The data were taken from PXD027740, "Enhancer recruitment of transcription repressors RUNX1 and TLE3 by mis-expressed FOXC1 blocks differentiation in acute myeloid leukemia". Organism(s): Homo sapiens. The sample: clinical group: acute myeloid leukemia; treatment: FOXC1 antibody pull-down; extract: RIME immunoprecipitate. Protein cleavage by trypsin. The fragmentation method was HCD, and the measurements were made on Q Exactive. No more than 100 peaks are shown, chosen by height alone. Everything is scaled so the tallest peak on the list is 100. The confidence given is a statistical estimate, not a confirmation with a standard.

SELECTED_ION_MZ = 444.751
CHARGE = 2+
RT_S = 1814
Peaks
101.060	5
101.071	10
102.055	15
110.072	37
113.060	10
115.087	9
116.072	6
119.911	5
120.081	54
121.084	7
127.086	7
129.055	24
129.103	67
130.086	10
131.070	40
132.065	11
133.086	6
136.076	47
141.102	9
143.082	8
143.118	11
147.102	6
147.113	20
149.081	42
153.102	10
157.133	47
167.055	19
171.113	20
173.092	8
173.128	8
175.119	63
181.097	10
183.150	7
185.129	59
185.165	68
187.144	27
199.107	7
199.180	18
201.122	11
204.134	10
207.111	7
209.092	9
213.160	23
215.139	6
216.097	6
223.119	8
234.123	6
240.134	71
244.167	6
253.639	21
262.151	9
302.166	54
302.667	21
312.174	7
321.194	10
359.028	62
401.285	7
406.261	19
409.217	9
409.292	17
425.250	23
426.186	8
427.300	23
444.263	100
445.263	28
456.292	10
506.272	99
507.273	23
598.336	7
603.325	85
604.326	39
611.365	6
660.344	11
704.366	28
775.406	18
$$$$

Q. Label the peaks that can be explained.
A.
ion	m/z
y1	175.119
y2	262.151
y3	409.217
y4	506.272
y4(2+)	253.639
y5	603.325
y5(2+)	302.166
y6	704.366
y7	775.406
b2	185.129
a2	157.133
imm F	120.081
imm F M+1	121.084
y5(2+) M+1	302.667
y4 M+1	507.273
y5 M+1	604.326

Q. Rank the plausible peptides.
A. {"LATPPFSR": 0.99}

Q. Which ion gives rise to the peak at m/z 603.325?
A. m/z 603.325, ion y5, the last 5 residues (PPFSR), charge 1+.

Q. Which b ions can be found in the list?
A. b2.

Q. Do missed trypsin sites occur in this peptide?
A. No missed sites.

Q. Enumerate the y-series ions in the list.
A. y1, y2, y3, y4, y5, y6 and y7.